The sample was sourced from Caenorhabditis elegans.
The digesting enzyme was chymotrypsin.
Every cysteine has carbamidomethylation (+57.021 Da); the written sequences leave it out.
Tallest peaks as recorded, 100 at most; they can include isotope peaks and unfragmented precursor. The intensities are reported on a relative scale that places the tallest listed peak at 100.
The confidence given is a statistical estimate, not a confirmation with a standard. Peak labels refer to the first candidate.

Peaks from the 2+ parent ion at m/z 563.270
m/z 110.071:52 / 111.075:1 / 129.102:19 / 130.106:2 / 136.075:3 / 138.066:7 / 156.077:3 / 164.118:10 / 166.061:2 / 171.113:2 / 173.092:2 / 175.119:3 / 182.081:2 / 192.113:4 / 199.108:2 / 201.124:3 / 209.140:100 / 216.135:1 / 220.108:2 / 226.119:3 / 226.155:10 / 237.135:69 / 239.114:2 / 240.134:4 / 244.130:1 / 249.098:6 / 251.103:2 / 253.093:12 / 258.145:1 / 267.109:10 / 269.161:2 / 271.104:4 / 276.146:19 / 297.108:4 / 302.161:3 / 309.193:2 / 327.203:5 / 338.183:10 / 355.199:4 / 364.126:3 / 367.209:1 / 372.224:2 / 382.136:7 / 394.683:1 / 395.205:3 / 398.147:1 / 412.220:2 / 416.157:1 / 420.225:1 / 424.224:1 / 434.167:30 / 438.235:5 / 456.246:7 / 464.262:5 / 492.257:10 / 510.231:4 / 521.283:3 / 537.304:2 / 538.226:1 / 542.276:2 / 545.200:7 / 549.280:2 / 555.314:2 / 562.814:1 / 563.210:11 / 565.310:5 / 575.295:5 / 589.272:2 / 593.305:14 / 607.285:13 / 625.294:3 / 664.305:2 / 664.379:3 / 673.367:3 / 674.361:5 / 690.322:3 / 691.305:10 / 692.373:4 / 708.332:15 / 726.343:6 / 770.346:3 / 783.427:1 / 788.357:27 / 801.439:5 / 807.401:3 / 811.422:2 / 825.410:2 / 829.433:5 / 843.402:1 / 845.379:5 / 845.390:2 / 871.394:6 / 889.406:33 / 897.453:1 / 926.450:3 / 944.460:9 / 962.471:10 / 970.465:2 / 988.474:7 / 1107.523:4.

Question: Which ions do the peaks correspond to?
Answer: 182.081: y1 +Y | 297.108: y2 +D | 434.167: y3 +H | 691.305: y5 +KE | 788.357: y6 +P | 394.683: y6++ | 889.406: y7 +T | 988.474: y8 +V | 237.135: b2 +HV | 338.183: b3 +T | 692.373: b6 +PKE | 829.433: b7 +H | 944.460: b8 +D | 416.157: y3-H2O | 545.200: y4-H2O | 770.346: y6-H2O | 871.394: y7-H2O | 970.465: y8-H2O | 674.361: b6-H2O | 811.422: b7-H2O | 926.450: b8-H2O | 209.140: a2 | 664.379: a6 | 801.439: a7 | 171.113: int TP-CO | 199.108: int TP | 201.124: int VT | 226.155: int PK | 239.114: int EH-CO | 240.134: int KE-H2O | 249.098: int EH-H2O | 253.093: int HD | 258.145: int KE | 267.109: int EH | 309.193: int TPK-H2O | 327.203: int TPK | 355.199: int PKE | 364.126: int EHD-H2O | 382.136: int EHD | 395.205: int KEH | 456.246: int TPKE | 492.257: int PKEH | 510.231: int KEHD | 607.285: int PKEHD | 110.071: immonium H | 136.075: immonium Y | 111.075: immonium H iso1

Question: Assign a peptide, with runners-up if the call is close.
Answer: HVTPKEHDY (prob. 99%)